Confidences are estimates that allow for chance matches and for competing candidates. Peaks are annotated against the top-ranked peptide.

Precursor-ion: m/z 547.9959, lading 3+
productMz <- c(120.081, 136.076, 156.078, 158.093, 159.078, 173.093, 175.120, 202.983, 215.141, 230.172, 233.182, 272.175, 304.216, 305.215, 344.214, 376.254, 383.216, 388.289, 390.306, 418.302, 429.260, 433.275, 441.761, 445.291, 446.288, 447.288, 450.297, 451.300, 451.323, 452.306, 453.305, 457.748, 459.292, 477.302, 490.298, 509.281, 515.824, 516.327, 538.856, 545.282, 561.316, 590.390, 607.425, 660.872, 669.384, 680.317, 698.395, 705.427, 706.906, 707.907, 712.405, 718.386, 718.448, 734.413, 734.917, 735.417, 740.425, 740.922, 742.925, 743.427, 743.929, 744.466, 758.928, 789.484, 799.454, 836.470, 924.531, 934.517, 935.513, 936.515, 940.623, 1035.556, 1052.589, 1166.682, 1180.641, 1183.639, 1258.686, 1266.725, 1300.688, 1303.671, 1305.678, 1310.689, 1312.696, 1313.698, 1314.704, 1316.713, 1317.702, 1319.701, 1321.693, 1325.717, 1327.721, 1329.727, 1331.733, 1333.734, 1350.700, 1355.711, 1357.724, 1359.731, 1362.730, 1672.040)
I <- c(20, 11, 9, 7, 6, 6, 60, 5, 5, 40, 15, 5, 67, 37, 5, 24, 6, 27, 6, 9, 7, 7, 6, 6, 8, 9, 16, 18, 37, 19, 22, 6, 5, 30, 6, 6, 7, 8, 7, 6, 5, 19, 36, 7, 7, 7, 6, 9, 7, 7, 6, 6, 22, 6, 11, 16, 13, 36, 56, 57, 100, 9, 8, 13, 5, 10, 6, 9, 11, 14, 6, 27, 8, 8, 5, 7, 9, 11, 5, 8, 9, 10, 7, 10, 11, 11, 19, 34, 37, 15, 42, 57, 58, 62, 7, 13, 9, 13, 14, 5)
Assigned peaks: [(175.120, "y1"), (607.425, "y2"), (304.216, "y2 2+"), (924.531, "y5"), (1052.589, "y6"), (1266.725, "y8"), (376.254, "b1"), (477.302, "b2"), (590.390, "b3"), (718.448, "b4"), (789.484, "b5"), (1035.556, "b7"), (158.093, "y1-NH3"), (705.427, "y3-NH3"), (836.470, "y4-NH3"), (459.292, "b2-H2O"), (305.215, "intact tag")]
Possible peptides: {"(tmtpro)-ATLQAMDK(tmtpro)R": "99%"}
Mods: a TMTpro tag on the N-terminus and a TMTpro tag on K8; Elemental formula: C58[13C]14H126N16[15N]4O20S; Calculated monoisotopic mass: 1640.9529 Da; Precursor mass error: +7.9 ppm; Share of listed intensity explained: 24%; Bond coverage: 7 of 8; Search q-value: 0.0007; Species: Mus musculus; Precursor neutral mass: 1640.966 Da; Order not fixed by the main ion series: M6-D7

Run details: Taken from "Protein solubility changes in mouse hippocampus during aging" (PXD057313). Sample source (organism): Mus musculus. The study examines how protein solubility changes in the mouse hippocampus during aging, profiling soluble and insoluble protein fractions. Samples from different ages and fractions were labelled with 18-plex TMT, pooled, and fractionated by basic pH reverse phase chromatography, so each run holds all conditions. Conditions of this sample: run type: fraction series; material: hippocampus; fraction: 8. Proteins were subjected to digestion with trypsin. The peptide ions were fragmented by HCD; the mass spectrometer was Orbitrap Exploris 480.